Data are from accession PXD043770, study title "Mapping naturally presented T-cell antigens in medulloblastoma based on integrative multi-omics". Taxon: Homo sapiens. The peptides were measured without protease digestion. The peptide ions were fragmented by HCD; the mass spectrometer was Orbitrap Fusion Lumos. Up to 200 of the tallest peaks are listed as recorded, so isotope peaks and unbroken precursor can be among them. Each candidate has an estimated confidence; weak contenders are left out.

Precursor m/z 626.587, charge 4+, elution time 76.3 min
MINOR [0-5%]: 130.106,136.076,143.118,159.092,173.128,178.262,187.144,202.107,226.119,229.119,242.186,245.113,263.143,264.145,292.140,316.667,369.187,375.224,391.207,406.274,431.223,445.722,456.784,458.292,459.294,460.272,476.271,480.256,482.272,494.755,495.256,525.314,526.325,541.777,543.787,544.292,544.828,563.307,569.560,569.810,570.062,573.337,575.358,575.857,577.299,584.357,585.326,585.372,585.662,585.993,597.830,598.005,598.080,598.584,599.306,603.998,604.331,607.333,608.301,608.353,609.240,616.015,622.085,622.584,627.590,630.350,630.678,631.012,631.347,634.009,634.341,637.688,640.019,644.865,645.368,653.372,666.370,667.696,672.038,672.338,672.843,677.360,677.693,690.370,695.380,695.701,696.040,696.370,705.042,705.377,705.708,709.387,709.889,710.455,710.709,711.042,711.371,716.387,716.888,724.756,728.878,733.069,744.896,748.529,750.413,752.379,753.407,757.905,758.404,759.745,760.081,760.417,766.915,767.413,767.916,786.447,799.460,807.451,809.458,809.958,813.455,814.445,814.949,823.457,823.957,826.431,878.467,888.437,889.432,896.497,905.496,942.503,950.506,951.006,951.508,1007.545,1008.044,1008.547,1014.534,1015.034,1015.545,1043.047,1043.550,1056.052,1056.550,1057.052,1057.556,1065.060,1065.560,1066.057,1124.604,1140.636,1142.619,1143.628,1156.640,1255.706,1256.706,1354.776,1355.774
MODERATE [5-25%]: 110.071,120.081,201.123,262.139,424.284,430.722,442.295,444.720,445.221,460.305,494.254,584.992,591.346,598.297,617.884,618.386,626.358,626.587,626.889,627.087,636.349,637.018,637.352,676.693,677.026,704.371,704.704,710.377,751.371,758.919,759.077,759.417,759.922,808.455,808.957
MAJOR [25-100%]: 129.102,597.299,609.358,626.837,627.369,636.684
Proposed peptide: DLPRDPGHVVEQLSRSLQTLKD, secure, 99%
Matched intensity: 49%
Protein: Neuronal pentraxin-2 (NPTX2, P47972)
Position in protein: 115-136
Organism: Homo sapiens
Measured neutral mass: 2502.319 Da
Fragment annotation:
imm H: 110.071
a2: 201.123
b2: 229.119
internal-LK: 242.186
y2-NH3: 245.113
y2: 262.139
y2 isotope: 263.143
internal-PGH: 292.140
internal-PRD: 369.187
y3: 375.224
internal-PGHV: 391.207
b8²⁺: 444.720
b8²⁺ isotope: 445.221
b8²⁺ 2nd isotope: 445.722
y4: 476.271
b4: 482.272
b9²⁺: 494.254
b9²⁺ isotope: 494.755
b9²⁺ 2nd isotope: 495.256
b10²⁺: 543.787
b10²⁺ isotope: 544.292
y20⁴⁺: 569.560
y20⁴⁺ isotope: 569.810
y20⁴⁺ 2nd isotope: 570.062
y15³⁺: 584.992
y15³⁺ isotope: 585.326
y15³⁺ 2nd isotope: 585.662
y15³⁺ 3rd isotope: 585.993
b5: 597.299
y21⁴⁺: 597.830
y21⁴⁺ isotope: 598.080
y16³⁺: 603.998
y5: 604.331
prec-H2O⁴⁺: 622.085
prec⁴⁺: 626.587
prec⁴⁺ isotope: 626.837
prec⁴⁺ 2nd isotope: 627.087
b17³⁺: 634.009
b17³⁺ isotope: 634.341
y17³⁺: 636.349
y17³⁺ isotope: 636.684
y17³⁺ 2nd isotope: 637.018
y17³⁺ 3rd isotope: 637.352
y11²⁺: 644.865
y11²⁺ isotope: 645.368
b12²⁺: 672.338
b12²⁺ isotope: 672.843
b18³⁺: 676.693
b18³⁺ isotope: 677.026
b18³⁺ 2nd isotope: 677.360
b18³⁺ 3rd isotope: 677.693
y12²⁺: 709.387
y12²⁺ isotope: 709.889
b19³⁺: 710.377
b19³⁺ isotope: 710.709
b19³⁺ 2nd isotope: 711.042
b19³⁺ 3rd isotope: 711.371
b13²⁺: 728.878
y13-NH3²⁺: 750.413
b7: 751.371
b7 isotope: 752.379
y13²⁺: 758.919
y20³⁺: 759.077
y13²⁺ isotope: 759.417
y13²⁺ 2nd isotope: 759.922
y13²⁺ 3rd isotope: 760.417
y14²⁺: 808.455
y14²⁺ isotope: 808.957
y14²⁺ 2nd isotope: 809.458
y14²⁺ 3rd isotope: 809.958
b8: 888.437
y16-H2O²⁺: 896.497
y16²⁺: 905.496
b17²⁺: 950.506
b17²⁺ isotope: 951.006
b17²⁺ 2nd isotope: 951.508
b18²⁺: 1014.534
b18²⁺ isotope: 1015.034
b18²⁺ 2nd isotope: 1015.545
b19-H2O²⁺: 1056.052
b19-NH3²⁺: 1056.550
b19-NH3²⁺ isotope: 1057.052
b19-NH3²⁺ 2nd isotope: 1057.556
b19²⁺: 1065.060
b19²⁺ isotope: 1065.560
b19²⁺ 2nd isotope: 1066.057